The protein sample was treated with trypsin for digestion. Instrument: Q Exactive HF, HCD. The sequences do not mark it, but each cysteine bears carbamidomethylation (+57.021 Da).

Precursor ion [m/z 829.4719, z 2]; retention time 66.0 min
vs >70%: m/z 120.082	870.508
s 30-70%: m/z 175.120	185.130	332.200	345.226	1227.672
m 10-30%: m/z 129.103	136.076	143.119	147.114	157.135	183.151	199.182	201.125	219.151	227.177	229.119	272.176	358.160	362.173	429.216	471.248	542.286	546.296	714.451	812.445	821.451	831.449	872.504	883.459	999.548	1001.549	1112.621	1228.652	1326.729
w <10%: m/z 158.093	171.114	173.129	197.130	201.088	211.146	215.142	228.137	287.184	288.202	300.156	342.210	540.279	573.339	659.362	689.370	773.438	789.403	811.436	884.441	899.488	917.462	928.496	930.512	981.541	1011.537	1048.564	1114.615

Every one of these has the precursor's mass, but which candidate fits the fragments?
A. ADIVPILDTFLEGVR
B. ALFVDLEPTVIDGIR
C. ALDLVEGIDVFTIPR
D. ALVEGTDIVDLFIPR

Best fit: B
b and y ions matched in the spectrum: 4 for A, 12 for B, 4 for C and 3 for D.

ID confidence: near certain
Fragment assignments: y1 (175.120) | y2 (288.202) | y3 (345.226) | y5 (573.339) | y8 (870.508) | y9 (999.548) | y10 (1112.621) | y11 (1227.672) | y12 (1326.729) | b2 (185.130) | b3 (332.200) | b5 (546.296) | y1-NH3 (158.093) | y9-H2O (981.541) | a2 (157.135) | internal GI-CO (143.119) | internal GI (171.114) | internal TV-CO (173.129) | internal TV (201.125) | internal DL (229.119) | internal DLE (358.160) | internal FVD (362.173) | immonium F (120.082)